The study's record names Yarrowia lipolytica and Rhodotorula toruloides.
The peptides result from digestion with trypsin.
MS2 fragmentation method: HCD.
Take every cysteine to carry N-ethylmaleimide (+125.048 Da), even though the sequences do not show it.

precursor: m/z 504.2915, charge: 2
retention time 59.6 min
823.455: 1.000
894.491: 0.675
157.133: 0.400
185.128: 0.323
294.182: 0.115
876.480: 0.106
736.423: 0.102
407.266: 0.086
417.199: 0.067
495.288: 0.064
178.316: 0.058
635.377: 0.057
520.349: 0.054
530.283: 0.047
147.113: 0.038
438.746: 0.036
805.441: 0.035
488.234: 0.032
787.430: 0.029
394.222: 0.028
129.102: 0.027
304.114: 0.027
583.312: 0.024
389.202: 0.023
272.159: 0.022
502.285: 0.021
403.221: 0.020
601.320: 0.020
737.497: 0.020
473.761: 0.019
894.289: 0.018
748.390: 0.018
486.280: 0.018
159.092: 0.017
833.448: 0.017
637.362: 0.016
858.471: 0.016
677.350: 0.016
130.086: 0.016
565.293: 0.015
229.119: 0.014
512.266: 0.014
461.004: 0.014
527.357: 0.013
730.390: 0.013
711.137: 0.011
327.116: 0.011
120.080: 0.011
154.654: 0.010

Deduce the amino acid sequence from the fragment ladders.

Precursor neutral mass is 1006.568 Da (m/z 504.2915, charge state 2+).

Reading from the C-terminal end, the y series starts at water plus a proton (19.018):
y1 147.113: +128.095 = K
y2 294.182: +147.069 = F
y3 407.266: +113.084 = L/I
y4 520.349: +113.083 = L/I
y5 635.377: +115.028 = D
y6 736.423: +101.046 = T
y7 823.455: +87.032 = S
y8 894.491: +71.036 = A
Delta mass, final y ion to intact peptide (MH+): 113.08 = L/I

b ladder (N-terminus first), start = proton (1.007):
b2 185.128: +184.121 = possibly A + L/I
b3 272.159: +87.031 = S
b5 488.234: +216.075 = possibly D + T, or E + S
b6 601.320: +113.086 = L/I
Subtracting water and the last b ion from MH+: 388.25 = residues left unassigned

The peptide matched here is IASTDILFK; its mass is calculated as 1006.570 Da. The steps do not tell L from I, so the letters chosen there are not shown by the ladders.

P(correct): 0.99
Interpreted peaks: {"823.46": "y7", "894.49": "y8", "157.13": "a2", "185.13": "b2", "294.18": "y2", "876.48": "y8-H2O", "736.42": "y6", "407.27": "y3", "417.20": "internal-STDI", "495.29": "precursor-H2O++", "635.38": "y5", "520.35": "y4", "147.11": "y1", "438.75": "y8-H2O++", "805.44": "y7-H2O", "488.23": "b5", "129.10": "y1-H2O", "304.11": "internal-STD", "583.31": "b6-H2O", "272.16": "b3", "601.32": "b6", "130.09": "y1-NH3", "229.12": "internal-DI", "120.08": "immonium F"}